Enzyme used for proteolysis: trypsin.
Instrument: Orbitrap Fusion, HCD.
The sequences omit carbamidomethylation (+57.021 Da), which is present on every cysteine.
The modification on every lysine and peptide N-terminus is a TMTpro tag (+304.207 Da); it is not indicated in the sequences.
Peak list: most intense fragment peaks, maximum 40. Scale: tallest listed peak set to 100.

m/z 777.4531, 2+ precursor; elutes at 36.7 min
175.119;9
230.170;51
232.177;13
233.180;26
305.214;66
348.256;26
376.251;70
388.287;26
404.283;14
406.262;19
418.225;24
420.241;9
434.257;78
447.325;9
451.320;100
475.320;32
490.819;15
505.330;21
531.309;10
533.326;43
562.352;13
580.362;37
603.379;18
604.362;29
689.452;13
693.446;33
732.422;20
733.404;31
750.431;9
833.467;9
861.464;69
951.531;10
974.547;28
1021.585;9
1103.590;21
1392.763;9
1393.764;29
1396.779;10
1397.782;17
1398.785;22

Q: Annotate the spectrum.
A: 451.32: y1+, 580.36: y2+, 693.45: y3+, 1021.59: y6+, 434.26: b1+, 533.33: b2+, 604.36: b3+, 733.40: b4+, 861.46: b5+, 974.55: b6+, 1103.59: b7+, 562.35: y2-H2O+, 406.26: a1+, 505.33: a2+, 833.47: a5+, 305.21: cleaved tag

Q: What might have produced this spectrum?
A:
1. EVAEQLEK - 0.99

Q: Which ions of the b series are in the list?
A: b1, b2, b3, b4, b5, b6 and b7.